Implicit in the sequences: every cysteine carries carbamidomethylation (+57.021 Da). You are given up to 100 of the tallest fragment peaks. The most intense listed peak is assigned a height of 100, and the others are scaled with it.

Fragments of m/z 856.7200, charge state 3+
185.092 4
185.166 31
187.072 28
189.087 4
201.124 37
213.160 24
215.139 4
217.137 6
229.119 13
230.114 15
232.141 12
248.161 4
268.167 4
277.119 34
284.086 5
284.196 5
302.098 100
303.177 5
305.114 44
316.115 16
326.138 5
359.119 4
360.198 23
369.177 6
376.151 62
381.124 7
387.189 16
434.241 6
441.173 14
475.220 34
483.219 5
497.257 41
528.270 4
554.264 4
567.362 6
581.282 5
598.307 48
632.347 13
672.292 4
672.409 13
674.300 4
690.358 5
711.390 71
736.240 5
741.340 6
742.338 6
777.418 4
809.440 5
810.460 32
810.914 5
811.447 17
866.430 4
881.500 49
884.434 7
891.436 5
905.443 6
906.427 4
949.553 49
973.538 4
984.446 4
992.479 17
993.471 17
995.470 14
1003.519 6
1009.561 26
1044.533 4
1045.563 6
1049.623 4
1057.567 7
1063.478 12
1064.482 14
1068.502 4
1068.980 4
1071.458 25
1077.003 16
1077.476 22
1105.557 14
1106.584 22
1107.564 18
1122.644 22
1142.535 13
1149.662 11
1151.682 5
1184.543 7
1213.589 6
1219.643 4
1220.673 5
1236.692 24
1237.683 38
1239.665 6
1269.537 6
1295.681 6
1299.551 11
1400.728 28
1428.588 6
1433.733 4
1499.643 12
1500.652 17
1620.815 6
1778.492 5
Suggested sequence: ADDIGSN(deam)NCGYYDLQAVLTHQGR
Estimated probability: 50%
Lower-ranked matches: ADDIGSNN(deam)CGYYDLQAVLTHQGR, 40%; ADDIGSNNCGYYDLQAVLTHQGR picked at isotope +1, 5%
Observed mass: 2567.138 Da
Labelled peaks for the first candidate: b2 at 187.072, y2 at 232.141, b3-H2O at 284.086, internal AVL at 284.196, b3 at 302.098, y3 at 360.198, internal CGY at 381.124, y4 at 497.257, y5-NH3 at 581.282, y5 at 598.307, y6 at 711.390, y7 at 810.460, y14 2+ at 810.914, y8 at 881.500, y9 at 1009.561, y19-NH3 2+ at 1068.980, y19 2+ at 1077.476, y10 at 1122.644, y11-H2O at 1219.643, y11 at 1237.683, y12 at 1400.728, y14 at 1620.815

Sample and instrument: Taxonomy: Homo sapiens. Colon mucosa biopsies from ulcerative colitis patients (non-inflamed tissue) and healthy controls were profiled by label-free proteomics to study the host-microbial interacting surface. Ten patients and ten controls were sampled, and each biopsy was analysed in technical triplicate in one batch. Sample details: material: colon mucosa biopsy (sigmoid); clinical group: ulcerative colitis (non-inflamed tissue); method: nanoLC C18, Q Exactive Plus, positive DDA, label-free. Fragmentation = HCD.